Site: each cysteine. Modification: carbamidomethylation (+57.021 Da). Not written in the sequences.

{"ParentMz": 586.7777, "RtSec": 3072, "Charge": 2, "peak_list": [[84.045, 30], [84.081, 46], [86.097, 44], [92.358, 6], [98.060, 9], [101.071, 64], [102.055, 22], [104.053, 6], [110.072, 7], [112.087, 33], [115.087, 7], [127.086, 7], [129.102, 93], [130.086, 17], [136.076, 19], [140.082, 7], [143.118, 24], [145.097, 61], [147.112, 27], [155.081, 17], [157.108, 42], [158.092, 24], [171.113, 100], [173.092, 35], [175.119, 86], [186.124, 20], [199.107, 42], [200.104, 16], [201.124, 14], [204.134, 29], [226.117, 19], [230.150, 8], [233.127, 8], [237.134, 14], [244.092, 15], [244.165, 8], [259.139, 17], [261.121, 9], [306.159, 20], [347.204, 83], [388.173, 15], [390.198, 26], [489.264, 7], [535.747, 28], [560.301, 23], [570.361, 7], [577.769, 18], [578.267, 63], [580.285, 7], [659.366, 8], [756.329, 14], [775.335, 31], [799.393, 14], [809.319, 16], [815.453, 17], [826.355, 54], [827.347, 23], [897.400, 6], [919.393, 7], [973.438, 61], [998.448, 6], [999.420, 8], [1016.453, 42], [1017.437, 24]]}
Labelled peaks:
175.119,y1
347.204,y3
756.329,y6
919.393,y7
1016.453,y8
580.285,b4
826.355,b6
897.400,b7
998.448,b8
157.108,y1-H2O
158.092,y1-NH3
259.139,y2-NH3
999.420,y8-NH3
237.134,b2-NH3
809.319,b6-NH3
577.769,parent-H2O++
578.267,parent-NH3++
104.053,immonium M
112.087,immonium R-NH3
136.076,immonium Y
Likeliest peptide: RPYYMDATR
Assignment confidence: 0.99
Close rivals: nothing close
Error: -3.1 ppm
Intensity explained: 34%
Bonds covered: 7 of 8
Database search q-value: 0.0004
Order not shown by the fragments: M5-D6

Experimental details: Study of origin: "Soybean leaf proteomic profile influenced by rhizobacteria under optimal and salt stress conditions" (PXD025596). Source organism: Glycine max. The sample: material: leaf; setting: growth chamber, vermiculite; time: 28 days after planting. For digestion, trypsin was used. Source instrument: Q Exactive HF.